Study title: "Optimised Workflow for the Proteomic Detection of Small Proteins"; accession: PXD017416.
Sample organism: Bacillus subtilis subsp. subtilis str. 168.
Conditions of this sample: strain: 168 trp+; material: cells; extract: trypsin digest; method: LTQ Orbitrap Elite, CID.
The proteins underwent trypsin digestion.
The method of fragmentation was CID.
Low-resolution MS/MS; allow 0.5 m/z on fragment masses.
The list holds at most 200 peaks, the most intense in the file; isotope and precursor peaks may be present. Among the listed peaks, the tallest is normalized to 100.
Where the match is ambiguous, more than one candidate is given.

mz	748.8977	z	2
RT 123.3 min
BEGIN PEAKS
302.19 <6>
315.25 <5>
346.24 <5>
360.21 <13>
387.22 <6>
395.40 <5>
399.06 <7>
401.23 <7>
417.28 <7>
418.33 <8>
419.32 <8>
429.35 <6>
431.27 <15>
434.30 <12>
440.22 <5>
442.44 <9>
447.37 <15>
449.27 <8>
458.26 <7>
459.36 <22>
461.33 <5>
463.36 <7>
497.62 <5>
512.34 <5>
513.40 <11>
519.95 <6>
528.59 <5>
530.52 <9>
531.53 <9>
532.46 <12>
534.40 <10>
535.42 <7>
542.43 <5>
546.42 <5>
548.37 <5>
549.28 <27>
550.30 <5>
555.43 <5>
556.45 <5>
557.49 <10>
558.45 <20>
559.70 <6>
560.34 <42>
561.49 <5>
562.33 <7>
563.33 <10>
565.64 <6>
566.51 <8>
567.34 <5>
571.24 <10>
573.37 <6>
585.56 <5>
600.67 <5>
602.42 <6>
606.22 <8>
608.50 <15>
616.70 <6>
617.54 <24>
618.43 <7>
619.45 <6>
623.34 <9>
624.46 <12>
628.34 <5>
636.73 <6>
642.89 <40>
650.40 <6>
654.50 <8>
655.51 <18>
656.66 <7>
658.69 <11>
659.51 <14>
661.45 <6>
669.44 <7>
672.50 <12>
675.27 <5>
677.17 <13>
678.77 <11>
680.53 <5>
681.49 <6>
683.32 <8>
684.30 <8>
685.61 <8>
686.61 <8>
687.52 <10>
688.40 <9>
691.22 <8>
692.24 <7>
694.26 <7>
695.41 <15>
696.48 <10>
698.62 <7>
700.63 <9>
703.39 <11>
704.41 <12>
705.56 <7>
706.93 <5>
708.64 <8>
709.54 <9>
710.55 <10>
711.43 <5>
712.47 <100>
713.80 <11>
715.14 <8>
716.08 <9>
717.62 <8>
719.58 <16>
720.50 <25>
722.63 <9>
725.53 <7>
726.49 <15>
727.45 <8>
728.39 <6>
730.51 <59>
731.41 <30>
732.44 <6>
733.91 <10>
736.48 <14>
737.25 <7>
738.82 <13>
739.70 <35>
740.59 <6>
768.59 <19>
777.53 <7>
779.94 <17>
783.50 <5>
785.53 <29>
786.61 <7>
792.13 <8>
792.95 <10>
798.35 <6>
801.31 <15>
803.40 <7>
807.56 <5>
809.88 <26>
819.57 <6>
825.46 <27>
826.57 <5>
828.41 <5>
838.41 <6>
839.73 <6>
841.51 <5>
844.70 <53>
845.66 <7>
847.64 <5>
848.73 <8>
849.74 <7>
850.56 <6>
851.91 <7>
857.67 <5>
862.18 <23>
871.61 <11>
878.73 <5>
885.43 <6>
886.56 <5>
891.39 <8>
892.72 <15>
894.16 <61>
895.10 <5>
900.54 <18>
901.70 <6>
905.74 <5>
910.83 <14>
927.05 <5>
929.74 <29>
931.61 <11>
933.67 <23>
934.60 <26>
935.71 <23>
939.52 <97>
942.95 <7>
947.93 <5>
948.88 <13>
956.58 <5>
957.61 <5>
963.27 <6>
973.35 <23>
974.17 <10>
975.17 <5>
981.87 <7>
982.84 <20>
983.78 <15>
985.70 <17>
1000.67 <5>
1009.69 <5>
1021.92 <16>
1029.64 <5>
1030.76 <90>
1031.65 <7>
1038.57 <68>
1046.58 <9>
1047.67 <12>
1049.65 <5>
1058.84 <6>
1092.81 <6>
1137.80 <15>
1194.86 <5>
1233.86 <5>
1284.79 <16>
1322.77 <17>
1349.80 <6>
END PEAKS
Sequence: LVFVVNIYDC[Carbamidomethyl]VR (firm)
Mods: carbamidomethylation on C10 | Molecular formula: C69H109N17O18S | Share of listed intensity explained: 26% | Bond coverage: 9 of 11 | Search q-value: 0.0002 | Protein match: Stress response protein SCP2 (yceC, P81100) | Position in protein: 115-126 | Protein's organism: Bacillus subtilis | Residues the ladder does not order: L1-V2, C10-V11
Peaks accounted for: y5 = 712.47 | y7 = 939.52 | y8 = 1038.57 | y9-H2O(2+) = 560.34 | y10(2+) = 642.89 | precursor-H2O(2+) = 739.70 | b7 = 785.53 | y4 = 549.28 | y6 = 825.46 | b4 = 459.36 | b5 = 558.45 | b11 = 1322.77 | y10 = 1284.79 | a4 = 431.27 | b3 = 360.21 | y3 = 434.30 | b6 = 672.50 | b8-NH3 = 931.61 | a5 = 530.52 | b9-NH3 = 1046.58 | b6-H2O = 654.50 | b7 13C = 786.61 | y3-NH3 = 417.28 | y6 13C = 826.57 | y4 13C = 550.30